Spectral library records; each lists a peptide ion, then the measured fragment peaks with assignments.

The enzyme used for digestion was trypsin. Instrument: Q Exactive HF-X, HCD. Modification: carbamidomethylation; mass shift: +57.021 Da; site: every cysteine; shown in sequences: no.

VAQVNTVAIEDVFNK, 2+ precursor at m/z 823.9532
> 101.073 46 [Q immonium]
> 110.073 7
> 120.083 14 [F immonium]
> 129.068 6
> 129.104 16 [y1-H2O]
> 143.120 12 [a2]
> 147.115 13 [y1]
> 159.094 10
> 171.115 24 [b2]
> 183.116 7
> 185.167 6
> 197.132 6
> 200.106 16 [AQ internal]
> 200.143 14 [QV-CO internal]
> 216.100 7 [NT internal]
> 226.085 7
> 228.137 10 [QV internal]
> 233.168 9
> 243.136 7 [IE internal]
> 244.096 9
> 254.153 26
> 261.161 21 [y2]
> 271.179 7 [a3]
> 272.182 29
> 299.175 100 [b3]
> 370.251 8 [a4]
> 383.197 11
> 398.247 13 [b4]
> 408.235 20
> 507.305 13 [y4]
> 528.273 10
> 562.263 11
> 578.303 6
> 595.325 9 [b6-H2O]
> 596.317 7 [b6-NH3]
> 603.803 6
> 604.315 7 [y5-H2O]
> 613.338 6 [b6]
> 622.325 12 [y5]
> 625.317 7
> 666.338 7
> 686.406 9
> 708.880 7
> 729.894 10 [y13-H2O^2]
> 751.371 20 [y6]
> 788.401 8
> 795.477 10
> 797.366 6
> 851.436 11
> 851.939 23
> 864.457 18 [y7]
> 914.483 9
> 920.454 7
> 935.496 50 [y8]
> 1021.505 8
> 1034.565 23 [y9]
> 1064.559 7
> 1135.613 17 [y10]
> 1206.593 11
> 1232.637 9 [y11-NH3]
> 1249.659 41 [y11]
> 1331.682 8
> 1348.729 21 [y12]
> 1349.701 25
Confidence: very strong, 99%

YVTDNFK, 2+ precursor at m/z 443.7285
> 101.073 7
> 102.057 5
> 110.073 5
> 114.093 5
> 120.083 12 [F immonium]
> 129.068 7
> 129.104 10 [y1-H2O]
> 130.088 7 [y1-NH3]
> 136.078 19 [Y immonium]
> 147.115 12 [y1]
> 159.115 100
> 183.152 9
> 185.167 3
> 186.090 2
> 187.110 24
> 195.091 4
> 207.115 2
> 211.147 5
> 217.137 9
> 235.147 12 [a2]
> 245.132 6 [b2-H2O]
> 260.200 3
> 263.143 2 [b2]
> 270.112 3
> 294.186 3 [y2]
> 300.196 3
> 308.175 3
> 314.691 2
> 317.223 8
> 326.133 2
> 339.207 2
> 349.709 2
> 350.210 10
> 362.695 3
> 369.182 2
> 371.208 25
> 382.196 4
> 399.746 2
> 403.210 11
> 408.230 2 [y3]
> 436.273 2
> 439.218 4
> 454.282 12
> 455.286 12
> 513.259 2
> 514.243 4
> 525.313 2
> 531.267 18
> 551.290 2
> 552.302 4
> 553.306 6
> 575.322 2
> 585.324 8
> 586.328 15
> 623.351 2
> 624.303 8 [y5]
> 628.373 10
> 644.356 21
> 681.405 3
> 698.411 11
> 699.414 45
> 723.379 2 [y6]
> 739.402 2
> 741.412 7
Confidence: strong, 90%